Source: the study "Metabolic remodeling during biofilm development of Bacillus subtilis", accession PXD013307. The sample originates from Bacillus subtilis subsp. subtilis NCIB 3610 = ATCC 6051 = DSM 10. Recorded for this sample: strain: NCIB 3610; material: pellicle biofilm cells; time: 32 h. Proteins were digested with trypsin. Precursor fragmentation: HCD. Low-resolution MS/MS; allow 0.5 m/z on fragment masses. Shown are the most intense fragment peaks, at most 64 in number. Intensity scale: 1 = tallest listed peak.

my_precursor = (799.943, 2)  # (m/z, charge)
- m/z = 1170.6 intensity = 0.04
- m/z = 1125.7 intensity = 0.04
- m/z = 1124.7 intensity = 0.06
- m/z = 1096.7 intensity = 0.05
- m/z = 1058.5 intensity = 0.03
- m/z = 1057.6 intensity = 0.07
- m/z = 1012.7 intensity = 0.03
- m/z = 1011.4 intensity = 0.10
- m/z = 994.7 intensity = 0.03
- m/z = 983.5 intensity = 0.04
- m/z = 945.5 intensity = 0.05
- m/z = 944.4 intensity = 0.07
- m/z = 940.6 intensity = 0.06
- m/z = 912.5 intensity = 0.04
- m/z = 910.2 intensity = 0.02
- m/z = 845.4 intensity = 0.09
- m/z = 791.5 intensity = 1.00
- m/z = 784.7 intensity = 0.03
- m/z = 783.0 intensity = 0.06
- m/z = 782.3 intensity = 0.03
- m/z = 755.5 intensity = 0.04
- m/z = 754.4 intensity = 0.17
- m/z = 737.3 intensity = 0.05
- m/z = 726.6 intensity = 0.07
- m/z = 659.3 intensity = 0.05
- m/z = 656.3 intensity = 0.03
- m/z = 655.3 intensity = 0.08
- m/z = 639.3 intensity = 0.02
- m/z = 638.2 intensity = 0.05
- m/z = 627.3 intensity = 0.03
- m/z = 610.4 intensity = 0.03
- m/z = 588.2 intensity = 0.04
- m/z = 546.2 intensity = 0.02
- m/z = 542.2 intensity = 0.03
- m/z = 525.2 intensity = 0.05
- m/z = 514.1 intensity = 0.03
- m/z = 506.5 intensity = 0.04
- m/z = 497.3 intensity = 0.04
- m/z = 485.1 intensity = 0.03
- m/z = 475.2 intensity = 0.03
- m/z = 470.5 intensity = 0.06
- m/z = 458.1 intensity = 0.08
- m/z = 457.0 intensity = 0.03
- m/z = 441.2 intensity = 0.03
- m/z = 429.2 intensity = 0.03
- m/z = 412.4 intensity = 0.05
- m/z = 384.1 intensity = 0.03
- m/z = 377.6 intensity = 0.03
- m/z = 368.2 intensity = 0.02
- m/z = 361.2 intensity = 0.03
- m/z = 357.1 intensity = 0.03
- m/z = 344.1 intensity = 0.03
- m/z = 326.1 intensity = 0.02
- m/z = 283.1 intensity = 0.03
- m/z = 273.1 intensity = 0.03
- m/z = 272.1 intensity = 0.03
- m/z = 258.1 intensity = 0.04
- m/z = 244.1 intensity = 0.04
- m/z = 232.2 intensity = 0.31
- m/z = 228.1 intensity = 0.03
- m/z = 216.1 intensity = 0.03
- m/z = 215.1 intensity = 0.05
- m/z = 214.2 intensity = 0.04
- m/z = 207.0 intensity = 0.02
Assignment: RGQSLIVWAINEGR
Posterior probability: 99%
Molecular formula: C70H115N23O20; Measured neutral mass: 1597.871 Da
Ions assigned: 215.1 is y2-NH3, 232.2 is y2, 344.1 is y3-NH3, 361.2 is y3, 429.2 is b4, 458.1 is y4-NH3, 475.2 is y4, 525.2 is b5-NH3, 542.2 is b5, 588.2 is y5, 627.3 is a6, 638.2 is b6-NH3, 639.3 is b6-NH3 iso1, 655.3 is b6, 656.3 is b6 iso1, 659.3 is y6, 737.3 is b7-NH3, 754.4 is b7, 755.5 is b7 iso1, 845.4 is y7, 940.6 is b8, 944.4 is y8, 945.5 is y8 iso1, 1011.4 is b9, 1057.6 is y9, 1058.5 is y9 iso1, 1124.7 is b10, 1125.7 is b10 iso1, 1170.6 is y10